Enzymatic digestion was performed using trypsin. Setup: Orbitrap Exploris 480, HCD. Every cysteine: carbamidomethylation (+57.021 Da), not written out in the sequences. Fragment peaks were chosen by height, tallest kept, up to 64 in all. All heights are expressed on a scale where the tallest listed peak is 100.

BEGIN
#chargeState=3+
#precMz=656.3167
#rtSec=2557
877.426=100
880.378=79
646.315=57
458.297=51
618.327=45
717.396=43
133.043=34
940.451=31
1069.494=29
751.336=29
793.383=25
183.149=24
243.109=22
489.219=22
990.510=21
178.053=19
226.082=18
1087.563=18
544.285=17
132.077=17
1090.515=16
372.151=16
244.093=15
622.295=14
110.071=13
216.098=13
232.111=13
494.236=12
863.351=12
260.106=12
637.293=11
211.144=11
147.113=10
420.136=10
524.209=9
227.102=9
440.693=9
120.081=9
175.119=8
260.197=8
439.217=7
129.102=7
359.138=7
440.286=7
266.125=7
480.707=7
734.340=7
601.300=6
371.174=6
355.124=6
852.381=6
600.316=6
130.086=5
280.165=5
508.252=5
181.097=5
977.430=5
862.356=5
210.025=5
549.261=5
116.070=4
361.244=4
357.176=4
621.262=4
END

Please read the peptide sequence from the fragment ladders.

The uncharged mass of the precursor at m/z 656.3167 (3+) is 1965.928 Da.

For the y series, read from the C-terminus and start from water plus a proton (19.018):
y1 147.113: +128.095 = K
y2 260.197: +113.084 = L/I
y3 361.244: +101.047 = T
y4 458.297: +97.053 = P
y5 618.327: +160.030 = C(+57.02)
y6 717.396: +99.069 = V
y7 877.426: +160.030 = C(+57.02)
y8 990.510: +113.084 = L/I
y9 1087.563: +97.053 = P
Going from the last y ion to the whole peptide (MH+): 879.37 = an unresolved gap

The b series goes from the N-terminus, and its starting value is a proton (1.007):
b2 244.093: +243.086 = a gap (could be D + Q, or E + N, or G + W, in either order)
b3 357.176: +113.083 = L/I
b4 494.236: +137.060 = H
b5 622.295: +128.059 = Q
b6 751.336: +129.041 = E
b7 880.378: +129.042 = E
b8 977.430: +97.052 = P
b9 1090.515: +113.085 = L/I

Putting the steps together: <243.086>LHQEEPLCVCPTLK. This is not a full sequence. L is written for L/I.

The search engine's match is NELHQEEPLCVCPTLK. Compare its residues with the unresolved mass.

243.086 Da is NE, whose residues add up to 243.086.
Its calculated mass is 1965.929 Da, and the precursor gives 1965.928.

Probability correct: 0.99
Assignments: [(110.071, "imm. H"), (129.102, "y1-H2O"), (130.086, "y1-NH3"), (133.043, "imm. C(cam)"), (147.113, "y1"), (183.149, "internal PL-CO"), (211.144, "internal PL"), (216.098, "a2"), (226.082, "b2-H2O"), (227.102, "internal EP"), (232.111, "internal CV-CO"), (244.093, "b2"), (260.106, "internal CV"), (260.197, "y2"), (266.125, "internal HQ"), (357.176, "b3"), (359.138, "internal CPT"), (361.244, "y3"), (371.174, "internal PLC"), (420.136, "internal CVC"), (439.217, "y7(2+)"), (440.286, "y4-H2O"), (440.693, "b7(2+)"), (458.297, "y4"), (480.707, "b8-NH3(2+)"), (489.219, "b8(2+)"), (494.236, "b4"), (508.252, "internal ELHQ"), (524.209, "internal HQEE"), (544.285, "y9(2+)"), (600.316, "y5-H2O"), (601.300, "y5-NH3"), (618.327, "y5"), (622.295, "b5"), (717.396, "y6"), (751.336, "b6"), (852.381, "a7"), (863.351, "b7-NH3"), (877.426, "y7"), (880.378, "b7"), (977.430, "b8"), (990.510, "y8"), (1087.563, "y9"), (1090.515, "b9")]